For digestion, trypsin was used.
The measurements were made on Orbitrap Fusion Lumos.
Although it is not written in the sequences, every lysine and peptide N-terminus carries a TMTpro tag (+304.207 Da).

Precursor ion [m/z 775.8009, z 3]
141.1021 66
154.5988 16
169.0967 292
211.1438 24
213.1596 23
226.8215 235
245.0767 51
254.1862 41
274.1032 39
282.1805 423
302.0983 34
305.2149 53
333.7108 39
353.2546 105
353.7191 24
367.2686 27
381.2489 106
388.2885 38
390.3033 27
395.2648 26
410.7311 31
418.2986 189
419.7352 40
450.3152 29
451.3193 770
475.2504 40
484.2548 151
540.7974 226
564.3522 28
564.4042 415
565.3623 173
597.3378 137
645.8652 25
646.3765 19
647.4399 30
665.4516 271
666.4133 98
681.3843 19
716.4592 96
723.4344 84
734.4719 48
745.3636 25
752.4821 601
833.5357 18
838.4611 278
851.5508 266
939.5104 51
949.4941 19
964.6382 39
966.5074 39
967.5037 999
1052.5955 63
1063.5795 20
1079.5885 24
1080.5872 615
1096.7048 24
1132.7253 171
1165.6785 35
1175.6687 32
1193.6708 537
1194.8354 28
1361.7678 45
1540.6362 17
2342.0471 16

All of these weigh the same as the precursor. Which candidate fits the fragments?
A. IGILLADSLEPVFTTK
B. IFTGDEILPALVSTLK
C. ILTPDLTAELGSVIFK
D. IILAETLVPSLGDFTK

Result: B, IFTGDEILPALVSTLK. Looking at matched b and y ions, we get 2 for A, 16 for B, 2 for C and 2 for D.

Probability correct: 99%
Interpreted peaks:
y1: 451.3193
y2: 564.4042
y3: 665.4516
y4: 752.4821
y5: 851.5508
y6: 964.6382
y8: 1132.7253
b1: 418.2986
b2: 565.3623
b3: 666.4133
b4: 723.4344
b5: 838.4611
b6: 967.5037
b7: 1080.5872
b8: 1193.6708
b10: 1361.7678
y3-H2O: 647.4399
y4-H2O: 734.4719
y5-H2O: 833.5357
b6-H2O: 949.4941
b8-H2O: 1175.6687
a1: 390.3033
a6: 939.5104
a7: 1052.5955
a8: 1165.6785
internal PA-CO: 141.1021
internal PA: 169.0967
internal LP: 211.1438
internal LV: 213.1596
internal DE: 245.0767
internal TGD: 274.1032
internal LPA: 282.1805
internal GDE: 302.0983
internal PALV: 381.2489
internal ILPA: 395.2648
intact tag: 305.2149